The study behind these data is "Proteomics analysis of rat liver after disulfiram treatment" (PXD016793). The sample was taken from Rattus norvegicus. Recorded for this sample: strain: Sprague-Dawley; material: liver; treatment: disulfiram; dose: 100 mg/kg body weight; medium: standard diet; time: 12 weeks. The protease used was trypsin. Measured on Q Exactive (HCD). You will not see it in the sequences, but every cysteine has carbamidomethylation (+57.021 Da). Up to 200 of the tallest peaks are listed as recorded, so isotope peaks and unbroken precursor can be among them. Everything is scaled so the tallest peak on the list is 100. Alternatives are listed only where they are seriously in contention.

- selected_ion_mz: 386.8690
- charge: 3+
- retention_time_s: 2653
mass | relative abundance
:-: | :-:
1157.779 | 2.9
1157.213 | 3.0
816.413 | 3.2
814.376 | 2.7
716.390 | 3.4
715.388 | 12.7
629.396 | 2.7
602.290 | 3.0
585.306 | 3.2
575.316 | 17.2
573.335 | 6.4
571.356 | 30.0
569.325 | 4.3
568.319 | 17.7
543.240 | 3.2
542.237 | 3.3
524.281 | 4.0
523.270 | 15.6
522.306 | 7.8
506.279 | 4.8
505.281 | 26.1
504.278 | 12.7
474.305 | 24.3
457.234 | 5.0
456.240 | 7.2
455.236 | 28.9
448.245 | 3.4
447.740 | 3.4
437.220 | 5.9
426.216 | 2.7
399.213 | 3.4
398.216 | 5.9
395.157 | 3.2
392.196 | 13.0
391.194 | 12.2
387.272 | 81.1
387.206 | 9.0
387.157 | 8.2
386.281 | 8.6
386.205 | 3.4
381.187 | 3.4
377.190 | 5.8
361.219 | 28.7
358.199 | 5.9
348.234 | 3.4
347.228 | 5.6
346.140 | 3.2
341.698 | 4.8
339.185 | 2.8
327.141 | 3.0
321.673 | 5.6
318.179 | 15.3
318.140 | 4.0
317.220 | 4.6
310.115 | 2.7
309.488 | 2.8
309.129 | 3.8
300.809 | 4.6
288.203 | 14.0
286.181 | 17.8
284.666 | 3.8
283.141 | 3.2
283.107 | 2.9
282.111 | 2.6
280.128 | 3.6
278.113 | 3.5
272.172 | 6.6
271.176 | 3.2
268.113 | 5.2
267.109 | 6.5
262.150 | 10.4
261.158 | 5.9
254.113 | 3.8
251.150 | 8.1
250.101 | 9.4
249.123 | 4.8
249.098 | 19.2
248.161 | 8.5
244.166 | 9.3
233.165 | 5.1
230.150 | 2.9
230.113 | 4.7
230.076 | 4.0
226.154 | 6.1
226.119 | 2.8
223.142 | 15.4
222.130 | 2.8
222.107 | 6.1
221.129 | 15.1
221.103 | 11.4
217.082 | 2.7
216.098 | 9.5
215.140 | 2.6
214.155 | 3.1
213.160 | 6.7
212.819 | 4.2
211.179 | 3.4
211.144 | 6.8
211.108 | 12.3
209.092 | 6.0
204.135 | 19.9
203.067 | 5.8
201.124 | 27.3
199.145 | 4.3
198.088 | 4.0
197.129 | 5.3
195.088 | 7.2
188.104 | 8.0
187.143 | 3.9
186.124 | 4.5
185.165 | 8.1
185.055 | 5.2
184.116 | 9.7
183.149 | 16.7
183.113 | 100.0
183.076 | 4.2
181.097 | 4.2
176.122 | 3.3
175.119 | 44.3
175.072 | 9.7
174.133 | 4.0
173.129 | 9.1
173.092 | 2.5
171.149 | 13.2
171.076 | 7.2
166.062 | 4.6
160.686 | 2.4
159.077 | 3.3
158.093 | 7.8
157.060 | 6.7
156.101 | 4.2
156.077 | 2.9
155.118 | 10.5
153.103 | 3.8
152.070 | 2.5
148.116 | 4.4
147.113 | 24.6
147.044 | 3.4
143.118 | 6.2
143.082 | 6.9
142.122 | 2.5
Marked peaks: y4 = 455.236 | a2 = 201.124 | y1 = 147.113 | y5 = 568.319 | y3 = 318.179 | y6 = 715.388 | b2-H2O = 211.108 | y4 iso1 = 456.240 | y2 = 261.158 | y6++ = 358.199 | y8-NH3++ = 457.234 | y1 iso1 = 148.116 | y5 iso1 = 569.325 | y5++ = 284.666 | parent-NH3+++ = 381.187 | y6 iso1 = 716.390
Possible sequences: {"EVNTFIHGNK": "99%"}
Mass error: +1.9 ppm; Share of listed intensity explained: 15%; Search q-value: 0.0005; Precursor neutral mass: 1157.585 Da; Residues whose order the peaks leave open: E1-T4